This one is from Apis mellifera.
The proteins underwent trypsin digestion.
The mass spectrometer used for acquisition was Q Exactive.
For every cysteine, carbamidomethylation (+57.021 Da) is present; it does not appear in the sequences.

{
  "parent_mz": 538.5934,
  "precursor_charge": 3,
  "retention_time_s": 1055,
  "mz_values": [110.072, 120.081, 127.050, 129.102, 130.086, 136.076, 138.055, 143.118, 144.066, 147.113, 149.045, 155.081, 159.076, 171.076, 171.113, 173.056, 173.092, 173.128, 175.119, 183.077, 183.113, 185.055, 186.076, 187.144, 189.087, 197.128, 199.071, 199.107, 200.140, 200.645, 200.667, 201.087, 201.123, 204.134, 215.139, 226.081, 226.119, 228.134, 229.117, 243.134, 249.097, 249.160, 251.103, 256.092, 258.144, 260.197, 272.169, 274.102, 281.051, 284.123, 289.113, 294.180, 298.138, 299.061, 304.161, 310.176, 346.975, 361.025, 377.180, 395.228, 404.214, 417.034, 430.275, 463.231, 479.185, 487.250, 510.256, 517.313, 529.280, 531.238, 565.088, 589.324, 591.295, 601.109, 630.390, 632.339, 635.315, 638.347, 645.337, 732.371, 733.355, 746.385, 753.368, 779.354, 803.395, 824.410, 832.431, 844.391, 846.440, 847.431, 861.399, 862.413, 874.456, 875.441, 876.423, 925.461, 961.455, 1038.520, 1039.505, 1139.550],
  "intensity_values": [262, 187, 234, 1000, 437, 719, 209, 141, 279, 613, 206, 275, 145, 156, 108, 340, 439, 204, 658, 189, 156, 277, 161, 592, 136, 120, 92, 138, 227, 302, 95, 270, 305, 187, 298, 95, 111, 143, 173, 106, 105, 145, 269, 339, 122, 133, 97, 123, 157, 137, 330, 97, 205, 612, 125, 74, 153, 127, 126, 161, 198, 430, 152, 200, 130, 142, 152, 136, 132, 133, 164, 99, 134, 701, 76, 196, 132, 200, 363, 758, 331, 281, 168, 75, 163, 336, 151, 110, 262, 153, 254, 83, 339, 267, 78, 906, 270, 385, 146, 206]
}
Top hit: DGGGTSTITADKDTFK
Estimated confidence: 0.99
Alternative assignments: none close
Formula: C67H108N18O28
Monoisotopic mass: 1612.7580 Da
Mass error: +0.2 ppm
Backbone bonds with an ion: 9 of 15
Species: Apis mellifera
Observed mass: 1612.758 Da
Residues whose order the peaks leave open: D1-G2, G3-I8
Assignments:
129.10  y1-H2O
925.46  y8
147.11  y1
130.09  y1-NH3
173.06  b2
824.41  y7
861.40  b10
463.23  y8++
638.35  y5
120.08  F immonium
753.37  y6
395.23  y3
510.26  y4
294.18  y2